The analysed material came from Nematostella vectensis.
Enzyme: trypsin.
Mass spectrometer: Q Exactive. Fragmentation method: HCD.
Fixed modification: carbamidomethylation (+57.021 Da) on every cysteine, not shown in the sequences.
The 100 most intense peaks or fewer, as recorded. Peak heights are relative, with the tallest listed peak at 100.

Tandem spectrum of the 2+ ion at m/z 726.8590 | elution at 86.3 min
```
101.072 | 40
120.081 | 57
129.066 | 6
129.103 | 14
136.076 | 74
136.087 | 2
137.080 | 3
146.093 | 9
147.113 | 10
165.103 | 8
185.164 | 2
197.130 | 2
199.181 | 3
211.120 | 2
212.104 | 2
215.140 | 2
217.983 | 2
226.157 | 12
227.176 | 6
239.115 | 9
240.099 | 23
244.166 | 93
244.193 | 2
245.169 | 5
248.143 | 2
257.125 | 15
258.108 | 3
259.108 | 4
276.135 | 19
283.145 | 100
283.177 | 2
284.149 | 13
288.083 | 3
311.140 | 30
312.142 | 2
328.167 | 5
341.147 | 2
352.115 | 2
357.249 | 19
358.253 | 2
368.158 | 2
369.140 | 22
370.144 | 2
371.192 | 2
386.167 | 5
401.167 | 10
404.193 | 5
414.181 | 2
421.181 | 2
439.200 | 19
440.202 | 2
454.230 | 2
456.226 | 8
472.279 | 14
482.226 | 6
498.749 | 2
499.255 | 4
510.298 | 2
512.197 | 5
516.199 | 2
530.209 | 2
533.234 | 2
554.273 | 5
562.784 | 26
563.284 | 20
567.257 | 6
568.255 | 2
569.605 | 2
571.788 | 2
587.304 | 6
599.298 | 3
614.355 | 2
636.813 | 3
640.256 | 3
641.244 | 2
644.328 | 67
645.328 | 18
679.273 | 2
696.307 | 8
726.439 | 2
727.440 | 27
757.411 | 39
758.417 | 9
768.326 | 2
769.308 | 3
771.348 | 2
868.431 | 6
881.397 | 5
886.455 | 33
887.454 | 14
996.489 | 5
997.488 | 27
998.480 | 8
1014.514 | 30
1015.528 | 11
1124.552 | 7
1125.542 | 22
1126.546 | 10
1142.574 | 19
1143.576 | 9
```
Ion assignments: 147.11 is y1 +K; 244.17 is y2 +P; 357.25 is y3 +L; 472.28 is y4 +D; 587.30 is y5 +D; 644.33 is y6 +G; 757.41 is y7 +I; 886.46 is y8 +E; 1014.51 is y9 +Q; 1142.57 is y10 +Q; 571.79 is y10^2; 311.14 is b2 +YF; 439.20 is b3 +Q; 567.26 is b4 +Q; 696.31 is b5 +E; 129.10 is y1-18; 226.16 is y2-18; 997.49 is y9-17; 1125.54 is y10-17; 562.78 is y10-18^2; 636.81 is y11-17^2; 679.27 is b5-17; 283.15 is a2; 240.10 is int. QE-18; 257.13 is int. QQ; 258.11 is int. QE; 276.14 is int. FQ; 288.08 is int. GDD; 368.16 is int. QQE-18; 371.19 is int. QEI; 386.17 is int. QQE; 401.17 is int. IGDD; 404.19 is int. FQQ; 499.26 is int. QQEI; 533.23 is int. FQQE; 101.07 is Imm-Q; 120.08 is Imm-F; 136.08 is Imm-Y; 137.08 is Imm-Y isotope; 245.17 is y2 isotope; 284.15 is a2 isotope; 312.14 is b2 isotope; 358.25 is y3 isotope; 440.20 is b3 isotope; 563.28 is y10-18^2 isotope; 568.26 is b4 isotope; 645.33 is y6 isotope; 758.42 is y7 isotope; 887.45 is y8 isotope; 1126.55 is y10-17 isotope; 1143.58 is y10 isotope
Candidates, best first: {"YFQQEIGDDLPK": "confident"}
Mods: none
Formula: C66H97N15O22
Theoretical neutral mass: 1451.6933 Da
Precursor error: +7.0 ppm
Matched intensity: 82%
Bond coverage: 10 of 11
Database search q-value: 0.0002
From protein: phosphoenolpyruvate carboxykinase (GTP) (NEMVEDRAFT_v1g166171, A7S417)
Protein's organism: Nematostella vectensis